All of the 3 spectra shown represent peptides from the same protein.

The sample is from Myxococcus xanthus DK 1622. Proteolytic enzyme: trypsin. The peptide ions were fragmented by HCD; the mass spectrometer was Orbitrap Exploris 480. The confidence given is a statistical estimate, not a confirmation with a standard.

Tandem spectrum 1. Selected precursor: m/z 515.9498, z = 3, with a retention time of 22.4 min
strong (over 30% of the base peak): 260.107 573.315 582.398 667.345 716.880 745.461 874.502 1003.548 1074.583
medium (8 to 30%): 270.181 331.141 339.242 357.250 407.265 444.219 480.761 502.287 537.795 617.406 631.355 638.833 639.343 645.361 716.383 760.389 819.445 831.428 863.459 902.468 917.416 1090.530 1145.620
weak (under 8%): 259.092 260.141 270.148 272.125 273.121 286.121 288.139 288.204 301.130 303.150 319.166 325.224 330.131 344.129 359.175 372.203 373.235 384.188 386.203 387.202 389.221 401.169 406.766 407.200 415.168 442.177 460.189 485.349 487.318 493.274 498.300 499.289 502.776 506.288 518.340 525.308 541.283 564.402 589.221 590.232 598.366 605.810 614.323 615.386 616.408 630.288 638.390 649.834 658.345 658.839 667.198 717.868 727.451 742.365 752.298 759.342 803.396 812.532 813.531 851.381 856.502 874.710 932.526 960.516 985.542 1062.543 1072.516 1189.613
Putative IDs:
  IVGMAAEEYPKLPK [99%]
Matched peaks:
int. EE 259.09
int. GMA 260.11
b3 270.18
int. AAE 272.13
int. VGM 288.14
int. AEE 330.13
int. GMAA 331.14
y3-H2O 339.24
y3 357.25
int. VGMA 359.18
y6++ 373.24
int. YPK 389.22
int. AAEE 401.17
y4 485.35
y8-H2O++ 493.27
y9++ 537.80
y10++ 573.32
y5 582.40
y11++ 638.83
y12-H2O++ 658.35
y12++ 667.35
y13++ 716.88
y6 745.46
y7-H2O 856.50
y7 874.50
y8-H2O 985.54
y8 1003.55
y9 1074.58
y10 1145.62
Apparently also in the isolation window: APFAGLGVDGK (2+, m/z 516.28): b4 387.20, y7 645.36, y9 863.46, y10 960.52

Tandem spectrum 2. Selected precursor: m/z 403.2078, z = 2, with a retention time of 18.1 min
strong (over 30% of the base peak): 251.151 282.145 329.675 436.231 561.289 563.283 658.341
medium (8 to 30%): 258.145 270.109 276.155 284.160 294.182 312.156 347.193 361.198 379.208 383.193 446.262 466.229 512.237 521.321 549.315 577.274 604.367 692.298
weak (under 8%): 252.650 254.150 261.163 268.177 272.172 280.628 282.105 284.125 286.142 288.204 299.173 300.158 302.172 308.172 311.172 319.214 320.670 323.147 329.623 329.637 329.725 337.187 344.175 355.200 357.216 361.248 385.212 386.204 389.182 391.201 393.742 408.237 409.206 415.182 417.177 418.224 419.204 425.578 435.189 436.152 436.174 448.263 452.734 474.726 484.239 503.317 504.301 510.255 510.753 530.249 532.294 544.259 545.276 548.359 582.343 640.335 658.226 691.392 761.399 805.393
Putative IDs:
  ELPGDFK [85%]
Matched peaks:
y5++ 282.15
y2 294.18
y3-H2O 391.20
y3 409.21
y4 466.23
a5 484.24
b5 512.24
y5-H2O 545.28
y5 563.28
Apparently also in the isolation window: HLQGLPDVAEK (3+, m/z 402.89): b2 251.15, y2 276.16, y3 347.19, b3 379.21, b4 436.23, y4 446.26, b5 549.32, y5 561.29, y6 658.34, b7 761.40

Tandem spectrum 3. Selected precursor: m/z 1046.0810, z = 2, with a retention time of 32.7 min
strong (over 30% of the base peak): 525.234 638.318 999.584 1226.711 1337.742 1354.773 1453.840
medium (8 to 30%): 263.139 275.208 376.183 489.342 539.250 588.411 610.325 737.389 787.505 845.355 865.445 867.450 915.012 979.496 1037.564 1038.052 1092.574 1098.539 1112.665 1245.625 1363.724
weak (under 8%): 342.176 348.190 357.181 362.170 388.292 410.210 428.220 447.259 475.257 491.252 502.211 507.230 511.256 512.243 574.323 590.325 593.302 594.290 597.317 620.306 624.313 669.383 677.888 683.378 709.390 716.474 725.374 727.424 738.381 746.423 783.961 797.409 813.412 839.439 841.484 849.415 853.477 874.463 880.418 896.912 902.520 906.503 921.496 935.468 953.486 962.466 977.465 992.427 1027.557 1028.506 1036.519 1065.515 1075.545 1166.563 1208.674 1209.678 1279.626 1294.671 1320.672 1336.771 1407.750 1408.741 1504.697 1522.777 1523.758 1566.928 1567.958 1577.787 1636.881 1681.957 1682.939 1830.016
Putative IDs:
  YVFDIVQNLPDAQVTLKK [99%]
Matched peaks:
b2 263.14
y2 275.21
int. VQN 342.18
int. VFD 362.17
y3 388.29
b3 410.21
int. VFDI 475.26
y4 489.34
b4-H2O 507.23
b4 525.23
y5 588.41
a5 610.33
b5-H2O 620.31
b5 638.32
y12-NH3++ 669.38
y12++ 677.89
a6 709.39
y6 716.47
y13++ 727.42
b6 737.39
y14++ 783.96
y7 787.51
y15++ 841.48
b7 865.45
y8 902.52
y16-NH3++ 906.50
y16++ 915.01
b8-NH3 962.47
b8 979.50
y9 999.58
precursor-NH3++ 1037.56
b9-NH3 1075.55
b9 1092.57
y10 1112.67
y11-NH3 1209.68
y11 1226.71
y12-H2O 1336.77
y12-NH3 1337.74
y12 1354.77
y13 1453.84
y14 1566.93
y15 1681.96

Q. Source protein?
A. Beta sliding clamp (dnaN, Q1DFQ6).

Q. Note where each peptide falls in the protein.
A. YVFDIVQNLPDAQVTLKK (73-90), IVGMAAEEYPKLPK (107-120), ELPGDFK (183-189).

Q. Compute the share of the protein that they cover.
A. Sequence coverage: 39/368 residues, 11%.